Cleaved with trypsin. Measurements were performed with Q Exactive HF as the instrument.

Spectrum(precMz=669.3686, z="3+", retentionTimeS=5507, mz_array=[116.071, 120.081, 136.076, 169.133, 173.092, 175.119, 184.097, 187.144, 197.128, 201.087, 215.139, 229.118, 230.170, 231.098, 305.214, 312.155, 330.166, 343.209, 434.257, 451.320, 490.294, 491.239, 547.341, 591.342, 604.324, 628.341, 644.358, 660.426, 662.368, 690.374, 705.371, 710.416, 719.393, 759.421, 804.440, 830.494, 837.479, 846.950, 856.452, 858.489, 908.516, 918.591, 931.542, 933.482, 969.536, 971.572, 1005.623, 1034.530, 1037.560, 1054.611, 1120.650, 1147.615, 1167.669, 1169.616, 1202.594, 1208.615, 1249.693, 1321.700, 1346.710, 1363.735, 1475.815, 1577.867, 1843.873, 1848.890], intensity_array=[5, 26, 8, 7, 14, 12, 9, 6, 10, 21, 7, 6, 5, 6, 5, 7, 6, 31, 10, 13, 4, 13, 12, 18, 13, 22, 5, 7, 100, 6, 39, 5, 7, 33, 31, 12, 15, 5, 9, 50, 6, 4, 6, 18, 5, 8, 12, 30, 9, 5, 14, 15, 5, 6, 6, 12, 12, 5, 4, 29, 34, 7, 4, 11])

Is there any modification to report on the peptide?
Yes; a TMTpro tag on the N-terminus and succinylation on K9.

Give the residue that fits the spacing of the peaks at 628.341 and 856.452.
The distance between the peaks is 228.111, which fits the residue mass of lysine (K) with succinylation, 228.111.

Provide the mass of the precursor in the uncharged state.
Multiplying (m/z − 1.00728) by 3 gives a neutral mass of 2005.084 Da.

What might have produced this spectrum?
[+304.2071]-ANTFVAELK[+100.0160]GLDPAR
Reliability: 0.90
Alternatives: none

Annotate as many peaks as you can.
imm. F at 120.081 | y(1) at 175.119 | whole tag at 305.214 | y(3) at 343.209 | b(2) at 490.294 | b(3) at 591.342 | y(6) at 628.341 | b(5) at 837.479 | y(7) at 856.452 | b(6) at 908.516 | y(8) at 969.536 | b(7) at 1037.560 | y(10) at 1169.616
Probable co-eluting peptide: [+304.2071]-ELDPVLTEVTLMNAR (3+, m/z 669.04): y(4) at 491.239 | b(2) at 547.341 | y(5) at 604.324 | b(3) at 662.368 | y(6) at 705.371 | b(4) at 759.421 | y(7) at 804.440 | b(5) at 858.489 | y(8) at 933.482 | b(6) at 971.572 | y(9) at 1034.530 | y(10) at 1147.615